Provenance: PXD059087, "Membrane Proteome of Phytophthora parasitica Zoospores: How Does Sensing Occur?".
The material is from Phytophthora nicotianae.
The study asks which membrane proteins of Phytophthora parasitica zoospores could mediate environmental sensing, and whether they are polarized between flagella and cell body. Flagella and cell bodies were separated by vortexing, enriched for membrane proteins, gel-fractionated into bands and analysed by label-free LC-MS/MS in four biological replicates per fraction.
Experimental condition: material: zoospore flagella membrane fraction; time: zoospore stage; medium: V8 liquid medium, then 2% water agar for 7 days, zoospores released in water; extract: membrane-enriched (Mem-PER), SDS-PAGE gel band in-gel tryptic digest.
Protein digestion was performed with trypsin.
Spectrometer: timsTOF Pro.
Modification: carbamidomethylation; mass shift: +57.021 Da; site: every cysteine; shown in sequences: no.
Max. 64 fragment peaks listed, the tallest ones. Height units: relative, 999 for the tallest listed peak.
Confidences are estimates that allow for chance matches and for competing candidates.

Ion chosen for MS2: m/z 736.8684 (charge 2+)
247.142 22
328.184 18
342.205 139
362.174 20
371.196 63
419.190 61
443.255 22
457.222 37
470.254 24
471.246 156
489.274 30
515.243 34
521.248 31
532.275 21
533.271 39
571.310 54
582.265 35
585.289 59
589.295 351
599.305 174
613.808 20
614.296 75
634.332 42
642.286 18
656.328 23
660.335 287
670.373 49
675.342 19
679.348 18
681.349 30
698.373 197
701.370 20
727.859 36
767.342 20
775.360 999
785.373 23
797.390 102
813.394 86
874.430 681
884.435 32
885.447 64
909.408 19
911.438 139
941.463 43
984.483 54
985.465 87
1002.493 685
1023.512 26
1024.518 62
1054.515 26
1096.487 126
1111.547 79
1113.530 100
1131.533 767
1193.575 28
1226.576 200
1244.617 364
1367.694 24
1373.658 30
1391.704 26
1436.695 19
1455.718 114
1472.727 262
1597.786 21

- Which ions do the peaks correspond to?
  419.190 y3, 532.275 y4, 589.295 y5, 660.335 y6, 775.360 y7, 874.430 y8, 1002.493 y9, 1131.533 y10, 1244.617 y11, 679.348 y12²⁺, 342.205 b3, 471.246 b4, 599.305 b5, 698.373 b6, 813.394 b7, 884.435 b8, 941.463 b9, 515.243 y4-NH3, 984.483 y9-H2O, 985.465 y9-NH3, 1113.530 y10-H2O, 613.808 y11-H2O²⁺, 614.296 y11-NH3²⁺, 681.349 b6-NH3, 443.255 a4, 571.310 a5, 727.859 prec-H2O²⁺, 1472.727 prec, 371.196 internal-IEQ

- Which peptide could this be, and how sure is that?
  DLIEQVDAGLEDR
Match confidence: almost certain, 99%